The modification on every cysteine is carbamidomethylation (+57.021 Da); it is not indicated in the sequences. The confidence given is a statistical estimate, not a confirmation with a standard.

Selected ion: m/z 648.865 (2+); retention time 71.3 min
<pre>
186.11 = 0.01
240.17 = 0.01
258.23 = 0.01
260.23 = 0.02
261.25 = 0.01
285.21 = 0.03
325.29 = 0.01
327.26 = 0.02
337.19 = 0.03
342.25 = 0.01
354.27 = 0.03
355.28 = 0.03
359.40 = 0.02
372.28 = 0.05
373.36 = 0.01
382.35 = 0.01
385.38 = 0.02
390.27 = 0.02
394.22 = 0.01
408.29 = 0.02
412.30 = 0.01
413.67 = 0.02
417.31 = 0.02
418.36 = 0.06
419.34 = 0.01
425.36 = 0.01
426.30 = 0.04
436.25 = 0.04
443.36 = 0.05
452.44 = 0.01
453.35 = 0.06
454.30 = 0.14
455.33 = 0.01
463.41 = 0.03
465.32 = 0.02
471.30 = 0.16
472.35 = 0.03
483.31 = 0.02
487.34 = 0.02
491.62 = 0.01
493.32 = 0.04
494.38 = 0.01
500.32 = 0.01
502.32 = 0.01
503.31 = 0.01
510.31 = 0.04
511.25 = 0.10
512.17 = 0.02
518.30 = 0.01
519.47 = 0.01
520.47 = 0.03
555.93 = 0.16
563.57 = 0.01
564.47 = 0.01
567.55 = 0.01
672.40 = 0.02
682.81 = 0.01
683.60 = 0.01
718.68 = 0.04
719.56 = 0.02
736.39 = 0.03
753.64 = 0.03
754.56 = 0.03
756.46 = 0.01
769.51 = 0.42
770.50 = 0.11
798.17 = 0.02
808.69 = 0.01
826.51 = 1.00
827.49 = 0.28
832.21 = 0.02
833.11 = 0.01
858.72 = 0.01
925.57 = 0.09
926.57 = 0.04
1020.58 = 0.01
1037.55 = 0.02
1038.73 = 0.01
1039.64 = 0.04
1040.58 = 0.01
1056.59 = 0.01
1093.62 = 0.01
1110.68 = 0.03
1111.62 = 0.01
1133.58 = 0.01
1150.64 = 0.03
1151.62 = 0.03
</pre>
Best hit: SVANVGPGAGQVLK
Match probability: 99%
Theoretical neutral mass: 1295.7197 Da
Cleavages seen: 8 of 13
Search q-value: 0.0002
Fragment matches:
ion	m/z
y9	826.51
y8	769.51
y9 M+1	827.49
b5	471.30
y12++	555.93
b5-NH3	454.30
y8 M+1	770.50
b6-NH3	511.25
y10	925.57
b5-H2O	453.35
a5	443.36
b4	372.28
b6-H2O	510.31
y11	1039.64
y10 M+1	926.57
b5 M+1	472.35
y12	1110.68
b13	1150.64
b9-NH3	736.39
b4-H2O	354.27
y10++	463.41
y11++	520.47
b6-NH3 M+1	512.17
y2	260.23
y8++	385.38
y3	359.40
y11 M+1	1040.58
y12 M+1	1111.62
b5-NH3 M+1	455.33
b4 M+1	373.36

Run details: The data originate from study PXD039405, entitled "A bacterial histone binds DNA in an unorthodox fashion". Sample details: organism: Bdellovibrio bacteriovorus; material: cells; extract: sucrose gradient top fraction (soluble cytosolic proteins); method: LTQ Orbitrap Velos, CID, 120 min stepped gradient. enzyme=trypsin. Fragmentation mode: CID. Low-resolution MS/MS; allow 0.5 m/z on fragment masses.